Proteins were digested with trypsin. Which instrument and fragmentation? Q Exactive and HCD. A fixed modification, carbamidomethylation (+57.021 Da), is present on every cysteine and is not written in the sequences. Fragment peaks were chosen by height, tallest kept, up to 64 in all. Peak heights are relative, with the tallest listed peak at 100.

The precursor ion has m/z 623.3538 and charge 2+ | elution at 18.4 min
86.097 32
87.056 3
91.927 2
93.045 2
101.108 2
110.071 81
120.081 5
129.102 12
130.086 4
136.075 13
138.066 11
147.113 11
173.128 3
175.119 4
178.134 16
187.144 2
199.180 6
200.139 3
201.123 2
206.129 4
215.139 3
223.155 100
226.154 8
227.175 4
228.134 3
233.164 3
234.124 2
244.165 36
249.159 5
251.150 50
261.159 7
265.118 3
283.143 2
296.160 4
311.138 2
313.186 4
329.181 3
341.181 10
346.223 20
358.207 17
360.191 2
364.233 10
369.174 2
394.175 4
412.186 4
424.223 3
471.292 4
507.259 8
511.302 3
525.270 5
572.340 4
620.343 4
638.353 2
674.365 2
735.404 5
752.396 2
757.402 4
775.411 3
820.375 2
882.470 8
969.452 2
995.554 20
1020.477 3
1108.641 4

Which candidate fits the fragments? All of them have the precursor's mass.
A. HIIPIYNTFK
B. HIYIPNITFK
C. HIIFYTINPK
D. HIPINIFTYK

Answer: C
Matched b and y ions per candidate: 6 for A, 4 for B, 14 for C and 4 for D.

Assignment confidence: firm, 99%
Identified fragments:
Imm-L/I: 86.097
Imm-N: 87.056
Imm-K: 101.108
Imm-H: 110.071
Imm-F: 120.081
y1-H2O: 129.102
y1-NH3: 130.086
Imm-Y: 136.075
y1: 147.113
internal-TI-CO: 187.144
internal-II-CO: 199.180
internal-IN-CO: 200.139
internal-TI: 215.139
a2: 223.155
y2-H2O: 226.154
internal-II: 227.175
internal-IN: 228.134
internal-IF-CO: 233.164
y2: 244.165
b2: 251.150
internal-IF: 261.159
internal-YT: 265.118
internal-FY-CO: 283.143
internal-FY: 311.138
internal-TIN: 329.181
y3-NH3: 341.181
b3-H2O: 346.223
y3: 358.207
b3: 364.233
internal-FYT-H2O: 394.175
internal-FYT: 412.186
internal-IFY: 424.223
y4: 471.292
b4: 511.302
internal-IFYT: 525.270
y5: 572.340
b5: 674.365
y6: 735.404
b6-H2O: 757.402
b6: 775.411
y7: 882.470
y8: 995.554
y9: 1108.641